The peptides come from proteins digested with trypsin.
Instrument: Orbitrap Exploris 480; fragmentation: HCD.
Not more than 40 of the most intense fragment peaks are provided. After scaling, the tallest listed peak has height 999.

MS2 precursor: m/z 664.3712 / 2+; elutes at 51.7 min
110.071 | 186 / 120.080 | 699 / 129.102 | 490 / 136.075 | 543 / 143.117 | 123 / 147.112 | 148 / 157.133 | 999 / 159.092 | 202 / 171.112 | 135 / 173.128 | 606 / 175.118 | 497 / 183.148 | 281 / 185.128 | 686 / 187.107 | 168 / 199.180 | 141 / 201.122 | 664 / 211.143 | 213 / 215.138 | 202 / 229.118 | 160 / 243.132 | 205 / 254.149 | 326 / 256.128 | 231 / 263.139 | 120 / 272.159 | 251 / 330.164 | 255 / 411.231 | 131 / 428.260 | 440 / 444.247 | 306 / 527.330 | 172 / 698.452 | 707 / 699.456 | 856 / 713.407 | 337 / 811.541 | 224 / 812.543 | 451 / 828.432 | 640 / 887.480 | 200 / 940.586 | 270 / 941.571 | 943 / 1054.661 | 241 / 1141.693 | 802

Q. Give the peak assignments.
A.
  159.092 W immonium
  175.118 y1
  187.107 b2
  256.128 b3-18
  411.231 y4-17
  428.260 y4
  527.330 y5
  713.407 y6
  828.432 y7

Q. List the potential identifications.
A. {"VSSLLDWVPGVR": "99%"}
Probably mixed in: AISIELPTILVR (2+), giving b2 185.128, b3 272.159, y6 698.452, y7 811.541, y8 940.586